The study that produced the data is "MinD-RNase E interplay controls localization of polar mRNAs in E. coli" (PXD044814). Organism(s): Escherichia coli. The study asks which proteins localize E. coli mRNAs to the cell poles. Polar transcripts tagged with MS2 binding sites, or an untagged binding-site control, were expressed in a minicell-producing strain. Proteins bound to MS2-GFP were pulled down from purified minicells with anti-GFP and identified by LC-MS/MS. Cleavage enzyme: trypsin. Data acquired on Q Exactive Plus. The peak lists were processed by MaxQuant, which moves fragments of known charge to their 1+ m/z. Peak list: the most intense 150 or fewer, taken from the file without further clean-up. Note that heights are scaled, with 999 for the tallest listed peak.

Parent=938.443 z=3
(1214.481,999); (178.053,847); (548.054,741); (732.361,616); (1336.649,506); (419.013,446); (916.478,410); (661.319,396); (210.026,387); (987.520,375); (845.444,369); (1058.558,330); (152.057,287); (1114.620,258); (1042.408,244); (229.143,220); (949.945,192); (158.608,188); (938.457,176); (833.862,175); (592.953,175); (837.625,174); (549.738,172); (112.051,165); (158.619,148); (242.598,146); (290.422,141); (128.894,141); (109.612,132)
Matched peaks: {"661.319": "y6", "732.361": "y7 +A", "845.444": "y8 +L", "916.478": "y9 +A", "987.520": "y10 +A", "1058.558": "y11 +A", "833.862": "b15-H2O^2"}
Best candidate: LAQM[Oxidation]QQLSHQDDDSAAAAALAAQTGER
ID confidence: 0.60
Also possible: anything else (0.40)
Precursor neutral mass: 2812.307 Da